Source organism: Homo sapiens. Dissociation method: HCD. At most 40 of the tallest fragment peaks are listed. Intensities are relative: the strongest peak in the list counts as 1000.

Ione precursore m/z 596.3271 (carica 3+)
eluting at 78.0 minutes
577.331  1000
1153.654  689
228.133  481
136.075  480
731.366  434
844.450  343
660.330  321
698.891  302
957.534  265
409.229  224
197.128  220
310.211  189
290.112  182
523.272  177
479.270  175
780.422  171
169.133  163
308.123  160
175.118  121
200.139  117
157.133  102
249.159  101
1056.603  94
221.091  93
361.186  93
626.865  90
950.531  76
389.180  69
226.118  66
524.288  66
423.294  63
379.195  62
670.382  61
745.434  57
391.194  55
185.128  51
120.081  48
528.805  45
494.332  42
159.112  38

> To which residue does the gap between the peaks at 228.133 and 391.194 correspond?
Delta = 163.061; match: tyrosine (Y) (residue mass 163.063).

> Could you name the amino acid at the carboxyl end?
Arginine, R.

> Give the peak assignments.
imm(Y) (136.075) | internal-LA-CO (157.133) | internal-VP-CO (169.133) | y1 (175.118) | internal-LA (185.128) | internal-VP (197.128) | a2 (200.139) | internal-YG (221.091) | b2 (228.133) | internal-YGS-H2O (290.112) | internal-YGS (308.123) | internal-PVL (310.211) | b3 (391.194) | y3 (409.229) | internal-PVLL (423.294) | y8 2+ (479.270) | internal-PVLLA (494.332) | y4 (523.272) | y9 2+ (528.805) | y10 2+ (577.331) | y11 2+ (626.865) | y5 (660.330) | y12 2+ (670.382) | y13 2+ (698.891) | b7 (731.366) | y14 2+ (780.422) | y7 (844.450) | y8 (957.534) | b10 (1056.603) | y10 (1153.654)

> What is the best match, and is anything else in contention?
(+43.01)-ALYGSVPVLLAHNPHR
Estimated probability: 99%

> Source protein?
Neutral alpha-glucosidase AB (GANAB, Q14697), residues 294 to 309.

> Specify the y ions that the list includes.
y1, y3, y4, y5, y7, y8, y9, y10, y11, y12, y13 and y14.